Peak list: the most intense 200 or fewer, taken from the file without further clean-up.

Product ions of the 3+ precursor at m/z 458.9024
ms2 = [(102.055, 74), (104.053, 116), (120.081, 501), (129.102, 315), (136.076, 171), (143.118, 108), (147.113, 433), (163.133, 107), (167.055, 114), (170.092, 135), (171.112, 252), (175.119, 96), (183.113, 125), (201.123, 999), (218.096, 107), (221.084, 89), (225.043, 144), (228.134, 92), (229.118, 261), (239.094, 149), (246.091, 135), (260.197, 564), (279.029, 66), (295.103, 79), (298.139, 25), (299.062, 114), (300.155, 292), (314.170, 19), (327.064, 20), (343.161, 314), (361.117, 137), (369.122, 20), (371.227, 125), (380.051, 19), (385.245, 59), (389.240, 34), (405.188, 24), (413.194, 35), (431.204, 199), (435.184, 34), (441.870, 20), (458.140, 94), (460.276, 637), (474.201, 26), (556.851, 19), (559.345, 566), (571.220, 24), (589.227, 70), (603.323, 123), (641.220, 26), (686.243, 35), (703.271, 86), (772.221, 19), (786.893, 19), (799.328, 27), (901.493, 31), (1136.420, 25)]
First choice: DLNMDNIVAEIK (confidence 99%)
Modifications: none; Theoretical neutral mass: 1373.6861 Da; Intensity explained: 61%; Backbone bonds with an ion: 9 of 11
Assignments:
147.113,y1+
260.197,y2+
389.240,y3+
559.345,y5+
901.493,y8+
229.118,b2+
343.161,b3+
474.201,b4+
589.227,b5+
703.271,b6+
129.102,y1-H2O+
371.227,y3-H2O+
571.220,b5-H2O+
686.243,b6-NH3+
799.328,b7-NH3+
201.123,a2+
143.118,internal-VA-CO
171.112,internal-VA
218.096,internal-NM-CO
228.134,internal-LN
246.091,internal-NM
300.155,internal-VAE
314.170,internal-AEI
361.117,internal-NMD
102.055,immonium E
104.053,immonium M

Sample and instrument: Species sampled: Capra hircus. Experimental condition: material: rumen fluid. Digested with trypsin. The peptides were measured on Q Exactive HF.